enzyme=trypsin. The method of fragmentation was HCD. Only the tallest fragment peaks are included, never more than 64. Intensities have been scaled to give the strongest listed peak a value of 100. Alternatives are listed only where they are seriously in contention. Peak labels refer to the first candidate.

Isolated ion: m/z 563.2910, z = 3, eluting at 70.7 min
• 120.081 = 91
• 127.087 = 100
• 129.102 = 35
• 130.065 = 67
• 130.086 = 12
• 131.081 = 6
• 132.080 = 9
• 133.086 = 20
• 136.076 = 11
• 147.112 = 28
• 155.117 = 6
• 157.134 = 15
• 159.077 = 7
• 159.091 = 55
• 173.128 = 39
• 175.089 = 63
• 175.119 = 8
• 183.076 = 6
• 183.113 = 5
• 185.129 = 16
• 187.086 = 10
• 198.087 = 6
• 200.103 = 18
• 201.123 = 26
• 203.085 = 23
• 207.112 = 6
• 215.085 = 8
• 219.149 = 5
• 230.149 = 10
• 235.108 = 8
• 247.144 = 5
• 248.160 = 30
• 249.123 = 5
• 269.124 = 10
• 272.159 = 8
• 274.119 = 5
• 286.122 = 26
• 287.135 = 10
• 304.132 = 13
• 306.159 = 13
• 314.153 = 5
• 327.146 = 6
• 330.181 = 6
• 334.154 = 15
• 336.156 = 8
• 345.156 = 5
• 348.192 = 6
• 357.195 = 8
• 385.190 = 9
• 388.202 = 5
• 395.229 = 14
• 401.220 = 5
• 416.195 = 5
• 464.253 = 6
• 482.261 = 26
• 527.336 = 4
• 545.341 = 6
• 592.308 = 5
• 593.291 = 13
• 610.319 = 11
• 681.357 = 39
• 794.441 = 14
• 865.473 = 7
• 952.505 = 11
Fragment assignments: 147.112 -> y1, 248.160 -> y2, 395.229 -> y3, 482.261 -> y4, 610.319 -> y5, 681.357 -> y6, 794.441 -> y7, 865.473 -> y8, 952.505 -> y9, 203.085 -> b2, 304.132 -> b3, 129.102 -> y1-H2O, 130.086 -> y1-NH3, 230.149 -> y2-H2O, 464.253 -> y4-H2O, 592.308 -> y5-H2O, 593.291 -> y5-NH3, 286.122 -> b3-H2O, 385.190 -> b4-H2O, 175.089 -> a2, 131.081 -> int SA-CO, 157.134 -> int AL-CO, 159.077 -> int SA, 173.128 -> int TV-CO, 183.113 -> int TV-H2O, 185.129 -> int AL, 200.103 -> int AQ, 201.123 -> int TV, 207.112 -> int SF-CO, 219.149 -> int VF-CO, 235.108 -> int SF, 247.144 -> int VF, 249.123 -> int FT, 269.124 -> int AQS-H2O, 272.159 -> int SAL, 274.119 -> int WS, 287.135 -> int AQS, 306.159 -> int FW-CO, 327.146 -> int WSA-H2O, 330.181 -> int TVF-H2O, 334.154 -> int FW, 336.156 -> int SFT, 345.156 -> int WSA, 348.192 -> int TVF, 120.081 -> immonium F, 159.091 -> immonium W
Candidate: AMTVFWSALAQSFTK
Match confidence: 0.99
Calculated monoisotopic mass: 1686.8440 Da
Bonds covered: 11 of 14
Precursor neutral mass: 1686.851 Da
Residues whose order the peaks leave open: A1-M2, V4-W6